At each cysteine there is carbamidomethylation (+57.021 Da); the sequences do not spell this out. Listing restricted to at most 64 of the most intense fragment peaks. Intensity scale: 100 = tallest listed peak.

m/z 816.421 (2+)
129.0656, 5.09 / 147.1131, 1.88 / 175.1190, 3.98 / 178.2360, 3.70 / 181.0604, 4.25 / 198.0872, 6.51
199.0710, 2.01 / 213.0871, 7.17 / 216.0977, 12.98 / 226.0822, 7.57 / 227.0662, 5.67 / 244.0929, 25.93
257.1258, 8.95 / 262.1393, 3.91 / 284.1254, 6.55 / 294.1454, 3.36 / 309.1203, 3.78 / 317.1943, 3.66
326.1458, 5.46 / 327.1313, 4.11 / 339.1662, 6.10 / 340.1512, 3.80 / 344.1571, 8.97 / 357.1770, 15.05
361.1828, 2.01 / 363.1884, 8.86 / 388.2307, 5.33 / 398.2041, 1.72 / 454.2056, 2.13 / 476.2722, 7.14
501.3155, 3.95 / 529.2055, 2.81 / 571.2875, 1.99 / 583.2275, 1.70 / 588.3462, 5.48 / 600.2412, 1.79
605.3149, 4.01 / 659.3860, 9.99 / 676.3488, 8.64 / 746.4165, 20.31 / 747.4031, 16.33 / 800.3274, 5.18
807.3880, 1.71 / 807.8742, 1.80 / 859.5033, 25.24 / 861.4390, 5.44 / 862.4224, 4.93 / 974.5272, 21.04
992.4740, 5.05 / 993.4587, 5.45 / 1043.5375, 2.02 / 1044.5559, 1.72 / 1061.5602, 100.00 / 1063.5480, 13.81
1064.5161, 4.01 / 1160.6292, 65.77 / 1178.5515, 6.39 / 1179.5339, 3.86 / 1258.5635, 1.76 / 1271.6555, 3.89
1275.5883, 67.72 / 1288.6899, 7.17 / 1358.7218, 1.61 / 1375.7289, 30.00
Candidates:
1. GAQSQVSDLSASLAAAR: very strong
Chemical formula: C66H114N22O26; Theoretical neutral mass: 1630.8275 Da; Bond coverage: 14 of 16; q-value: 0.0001; Protein: Cell division cycle and apoptosis regulator protein 1-like (LOC113500549, A0A7E5W9M1); Protein's organism: Trichoplusia ni; Neutral mass: 1630.827 Da; Order not shown by the fragments: G1-A2
Identified fragments: b2 (129.0656); y1 (175.1190); QS-H2O internal (198.0872); QS internal (216.0977); b3 (257.1258); y3 (317.1943); b4-H2O (326.1458); b4-NH3 (327.1313); b4 (344.1571); y4 (388.2307); b5-H2O (454.2056); y5 (501.3155); b6 (571.2875); y6 (588.3462); y7 (659.3860); y8 (746.4165); y9 (859.5033); y10 (974.5272); y11 (1061.5602); y12 (1160.6292); y13-NH3 (1271.6555); y13 (1288.6899); y14 (1375.7289)

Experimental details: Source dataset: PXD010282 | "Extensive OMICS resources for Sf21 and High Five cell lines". Organisms in this study: Spodoptera frugiperda and Trichoplusia ni. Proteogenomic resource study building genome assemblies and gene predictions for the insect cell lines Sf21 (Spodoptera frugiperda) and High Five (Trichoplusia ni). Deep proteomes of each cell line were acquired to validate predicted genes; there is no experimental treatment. The sample: strain: High Five; material: cells; extract: tryptic peptides, high pH reversed-phase prefractionated; method: MaxQuant Andromeda peak list, HCD FTMS. The proteins underwent trypsin digestion. Peaks come from MaxQuant's processed lists, in which most multiply charged fragments are given as 1+.